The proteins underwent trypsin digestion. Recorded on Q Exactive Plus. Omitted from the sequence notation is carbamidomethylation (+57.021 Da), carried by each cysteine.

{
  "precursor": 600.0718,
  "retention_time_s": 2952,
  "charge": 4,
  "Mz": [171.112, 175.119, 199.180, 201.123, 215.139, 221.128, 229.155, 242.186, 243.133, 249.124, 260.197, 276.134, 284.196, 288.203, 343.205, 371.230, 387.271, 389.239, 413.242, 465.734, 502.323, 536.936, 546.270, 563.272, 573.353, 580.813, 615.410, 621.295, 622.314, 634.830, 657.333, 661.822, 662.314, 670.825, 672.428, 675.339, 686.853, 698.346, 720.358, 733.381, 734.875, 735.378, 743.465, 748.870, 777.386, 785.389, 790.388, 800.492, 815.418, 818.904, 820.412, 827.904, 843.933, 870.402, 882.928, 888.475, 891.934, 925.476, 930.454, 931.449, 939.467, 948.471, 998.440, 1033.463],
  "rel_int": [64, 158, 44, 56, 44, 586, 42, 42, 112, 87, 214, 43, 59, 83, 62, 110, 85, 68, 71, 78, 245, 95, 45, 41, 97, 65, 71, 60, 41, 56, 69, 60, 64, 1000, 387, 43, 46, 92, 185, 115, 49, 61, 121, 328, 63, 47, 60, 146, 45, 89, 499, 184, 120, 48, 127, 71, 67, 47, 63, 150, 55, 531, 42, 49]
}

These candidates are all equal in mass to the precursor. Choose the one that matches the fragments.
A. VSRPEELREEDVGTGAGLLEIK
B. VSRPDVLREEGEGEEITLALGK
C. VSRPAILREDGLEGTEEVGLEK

(A)

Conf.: confident
Annotated peaks: 171.112 internal-GL; 215.139 internal-EL-CO; 242.186 y2-H2O; 243.133 internal-EL; 260.197 y2; 284.196 internal-GLL; 343.205 b3; 371.230 y3-H2O; 389.239 y3; 413.242 internal-GLLE; 502.323 y4; 615.410 y5; 661.822 b11-H2O²⁺; 662.314 b11-NH3²⁺; 670.825 b11²⁺; 672.428 y6; 698.346 b6; 720.358 b12²⁺; 743.465 y7; 748.870 b13²⁺; 790.388 b14-H2O²⁺; 800.492 y8; 818.904 b15-H2O²⁺; 827.904 b15²⁺; 882.928 b17-H2O²⁺; 891.934 b17²⁺; 939.467 b18-H2O²⁺; 948.471 b18²⁺